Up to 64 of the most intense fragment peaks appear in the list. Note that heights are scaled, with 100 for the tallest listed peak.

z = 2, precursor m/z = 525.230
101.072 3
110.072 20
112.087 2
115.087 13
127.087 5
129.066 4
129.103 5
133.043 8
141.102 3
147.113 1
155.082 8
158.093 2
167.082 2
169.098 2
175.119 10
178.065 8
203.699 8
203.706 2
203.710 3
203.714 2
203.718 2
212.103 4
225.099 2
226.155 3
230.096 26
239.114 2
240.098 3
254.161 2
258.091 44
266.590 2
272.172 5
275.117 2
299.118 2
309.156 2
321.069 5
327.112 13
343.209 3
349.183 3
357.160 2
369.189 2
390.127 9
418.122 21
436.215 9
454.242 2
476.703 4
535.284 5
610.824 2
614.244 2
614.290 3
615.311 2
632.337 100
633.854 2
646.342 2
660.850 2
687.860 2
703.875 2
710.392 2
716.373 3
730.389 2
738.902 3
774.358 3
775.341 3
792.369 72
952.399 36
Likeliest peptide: PC(+57.02)C(+57.02)PVSSSR
Confidence in the match: confident, 99%
Runners-up: -
Theoretical neutral mass: 1048.4430 Da | Explained intensity: 69% | Cleavages seen: 7 of 8 | Protein: E3 ubiquitin-protein ligase Arkadia (RNF111, Q6ZNA4) | Species: Homo sapiens | Measured neutral mass: 1048.445 Da | Order not shown by the fragments: none
Annotated peaks:
* 112.087 = immonium R-NH3
* 133.043 = immonium C(cam)
* 158.093 = y1-NH3
* 175.119 = y1
* 230.096 = a2
* 258.091 = b2
* 321.069 = internal C(+57.02)C(+57.02)
* 349.183 = y3
* 357.160 = internal C(+57.02)PV
* 390.127 = a3
* 418.122 = b3
* 436.215 = y4
* 476.703 = y8²⁺
* 535.284 = y5
* 614.244 = b5
* 615.311 = y6-NH3
* 632.337 = y6
* 774.358 = y7-H2O
* 775.341 = y7-NH3
* 792.369 = y7
* 952.399 = y8

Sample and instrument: The sample comes from Homo sapiens. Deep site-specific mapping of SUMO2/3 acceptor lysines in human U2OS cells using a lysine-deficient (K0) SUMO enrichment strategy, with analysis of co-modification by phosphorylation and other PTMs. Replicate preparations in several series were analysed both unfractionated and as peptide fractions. Experimental condition: strain: U2OS; material: cells; method: Q Exactive HF. Precursors were fragmented using HCD.